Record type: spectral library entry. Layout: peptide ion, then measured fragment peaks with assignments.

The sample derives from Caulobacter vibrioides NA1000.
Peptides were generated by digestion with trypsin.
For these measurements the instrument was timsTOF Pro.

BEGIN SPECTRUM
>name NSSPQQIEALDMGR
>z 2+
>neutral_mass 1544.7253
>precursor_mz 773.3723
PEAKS
1. 289.11(3) b3
2. 354.18(9) int(PQQ)
3. 363.18(10) y3
4. 403.19(4)
5. 478.21(14) y4
6. 515.23(3)
7. 591.29(5) y5
8. 621.82(4)
9. 629.32(83) y11²⁺
10. 630.34(4)
11. 642.28(10) b6
12. 662.33(20) y6
13. 663.84(4) y12-H2O²⁺
14. 664.33(8) y12-NH3²⁺
15. 664.81(5)
16. 672.83(26) y12²⁺
17. 673.32(4)
18. 683.84(4)
19. 689.32(4)
20. 697.32(4)
21. 737.35(7) b7-H2O
22. 755.37(8) b7
23. 775.33(4)
24. 775.79(4)
25. 775.83(4)
26. 791.37(55) y7
27. 904.45(29) y8
28. 1032.50(10) y9
29. 1032.53(9)
30. 1142.57(5) y10-H2O
31. 1160.58(5) y10
32. 1240.59(9) y11-NH3
33. 1257.62(21) y11
34. 1258.63(100)
35. 1327.65(15) y12-NH3
36. 1344.67(29) y12
37. 1431.68(6) y13
38. 1441.68(5)
39. 1527.72(16)
40. 1545.73(80) p
END SPECTRUM
Reliability: 0.99

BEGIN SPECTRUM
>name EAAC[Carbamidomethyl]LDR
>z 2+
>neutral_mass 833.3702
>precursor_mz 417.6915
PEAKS
1. 186.95(4)
2. 232.08(3) int(AC[Carbamidomethyl])
3. 239.06(3)
4. 246.12(3) int(C[Carbamidomethyl]L-CO)
5. 247.13(3)
6. 257.10(2)
7. 273.12(4) y2-NH3
8. 274.12(4) int(C[Carbamidomethyl]L)
9. 290.15(20) y2
10. 323.13(4)
11. 342.65(3)
12. 371.05(3)
13. 375.16(2)
14. 384.86(4)
15. 386.20(3) y3-NH3
16. 389.15(7) int(C[Carbamidomethyl]LD)
17. 391.59(3)
18. 398.54(4)
19. 403.23(57) y3
20. 410.21(3)
21. 433.73(3)
22. 461.21(3)
23. 472.26(3)
24. 482.23(3)
25. 508.29(3)
26. 511.27(3)
27. 523.30(7)
28. 546.23(13) y4-NH3
29. 548.24(2)
30. 549.21(3)
31. 549.28(5)
32. 563.26(100) y4
33. 592.28(3)
34. 599.26(11)
35. 605.33(3)
36. 616.28(7)
37. 634.30(98) y5
38. 636.29(9)
39. 705.34(17) y6
40. 707.34(5)
END SPECTRUM
Reliability: 0.99